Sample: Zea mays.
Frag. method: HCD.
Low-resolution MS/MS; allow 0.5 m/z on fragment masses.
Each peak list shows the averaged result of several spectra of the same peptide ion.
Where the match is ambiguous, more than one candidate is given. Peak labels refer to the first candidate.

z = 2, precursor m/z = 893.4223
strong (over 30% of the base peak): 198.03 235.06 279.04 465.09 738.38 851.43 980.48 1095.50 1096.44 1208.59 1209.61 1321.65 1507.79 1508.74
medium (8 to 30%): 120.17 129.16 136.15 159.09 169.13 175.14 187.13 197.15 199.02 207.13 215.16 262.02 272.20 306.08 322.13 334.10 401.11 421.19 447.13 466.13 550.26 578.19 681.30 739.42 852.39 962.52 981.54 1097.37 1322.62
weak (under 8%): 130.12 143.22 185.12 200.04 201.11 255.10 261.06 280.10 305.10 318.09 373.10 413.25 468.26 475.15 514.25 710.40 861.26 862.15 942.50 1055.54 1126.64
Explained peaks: 175.14 (y1 +R) | 322.13 (y2 +F) | 421.19 (y3 +V) | 550.26 (y4 +E) | 681.30 (y5 +M) | 738.38 (y6 +G) | 851.43 (y7 +L) | 980.48 (y8 +E) | 1095.50 (y9 +D) | 1208.59 (y10 +I) | 1321.65 (y11 +L) | 1507.79 (y12 +W) | 279.04 (b2 +MM(ox)) | 465.09 (b3 +W) | 578.19 (b4 +L) | 305.10 (y2-NH3) | 962.52 (y8-H2O) | 261.06 (b2-H2O) | 262.02 (b2-NH3) | 447.13 (b3-H2O) | 120.17 (immonium F) | 159.09 (immonium W) | 466.13 (b3+i) | 739.42 (y6+i) | 852.39 (y7+i) | 981.54 (y8+i) | 1096.44 (y9+i) | 1209.61 (y10+i) | 1322.62 (y11+i) | 1508.74 (y12+i)
Match: MM(ox)WLIDELGMEVFR
Probability: 0.75
Alternatives: M(ox)MWLIDELGMEVFR (prob. 0.25)
From protein: Ferredoxin--nitrite reductase, chloroplastic (NIR, P17847); Location: 315-328; Organism: Zea mays